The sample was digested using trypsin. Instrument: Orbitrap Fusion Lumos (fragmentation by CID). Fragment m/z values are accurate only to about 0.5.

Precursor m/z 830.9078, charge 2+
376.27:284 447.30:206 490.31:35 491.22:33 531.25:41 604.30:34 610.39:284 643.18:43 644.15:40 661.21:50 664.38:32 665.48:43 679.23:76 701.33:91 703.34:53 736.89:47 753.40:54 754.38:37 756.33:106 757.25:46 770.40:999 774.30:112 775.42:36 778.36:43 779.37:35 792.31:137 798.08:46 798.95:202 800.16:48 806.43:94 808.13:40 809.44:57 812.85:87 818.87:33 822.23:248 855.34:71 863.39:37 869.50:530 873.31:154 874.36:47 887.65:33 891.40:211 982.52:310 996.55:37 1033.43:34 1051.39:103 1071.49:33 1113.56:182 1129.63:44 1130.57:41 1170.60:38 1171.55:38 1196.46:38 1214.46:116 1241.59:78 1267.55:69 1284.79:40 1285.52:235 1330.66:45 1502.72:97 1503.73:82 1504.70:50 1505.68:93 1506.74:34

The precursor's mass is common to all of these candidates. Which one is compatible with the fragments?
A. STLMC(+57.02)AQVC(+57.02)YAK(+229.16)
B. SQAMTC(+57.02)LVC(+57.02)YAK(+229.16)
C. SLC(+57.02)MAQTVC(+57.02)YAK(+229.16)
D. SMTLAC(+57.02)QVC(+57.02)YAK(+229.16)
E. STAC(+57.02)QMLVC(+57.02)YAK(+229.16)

E - STAC(+57.02)QMLVC(+57.02)YAK(+229.16).

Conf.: 0.99
Matched peaks:
376.27 y1
447.30 y2
610.39 y3
770.40 y4
869.50 y5
982.52 y6
1113.56 y7
1241.59 y8
701.33 y9 2+
736.89 y10 2+
679.23 b6
792.31 b7
891.40 b8
1051.39 b9
1214.46 b10
1285.52 b11
753.40 y4-NH3
531.25 b5-NH3
661.21 b6-H2O
774.30 b7-H2O
873.31 b8-H2O
1033.43 b9-H2O
1196.46 b10-H2O
1267.55 b11-H2O
863.39 a8